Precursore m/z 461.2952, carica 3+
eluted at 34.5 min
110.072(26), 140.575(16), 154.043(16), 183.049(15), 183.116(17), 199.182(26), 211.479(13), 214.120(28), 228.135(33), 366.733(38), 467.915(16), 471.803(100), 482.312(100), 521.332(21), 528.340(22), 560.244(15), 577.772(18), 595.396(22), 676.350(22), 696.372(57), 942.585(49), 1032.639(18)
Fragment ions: 482.312 [y4], 595.396 [y5 +I], 366.733 [y6++ +H], 942.585 [y8 +PL], 471.803 [y8++], 528.340 [y9++ +L], 228.135 [b2 +IN], 214.120 [NV internal], 110.072 [imm H]
Putative peptide: INVLPLHIPPLR
Match confidence: 50%
Next best: LNVIPLHLPPLR [50%]
These differ only by I and L, which have the same mass.

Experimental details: Recorded for this sample: material: cells; genotype: wild type; treatment: electron donor: methanol; dose: 20 mM; medium: sulfate basal medium with cobalt and vitamin B12; time: mid-exponential phase. The enzyme used for digestion was trypsin. The spectra come from Orbitrap Exploris 480, and fragmentation was by HCD.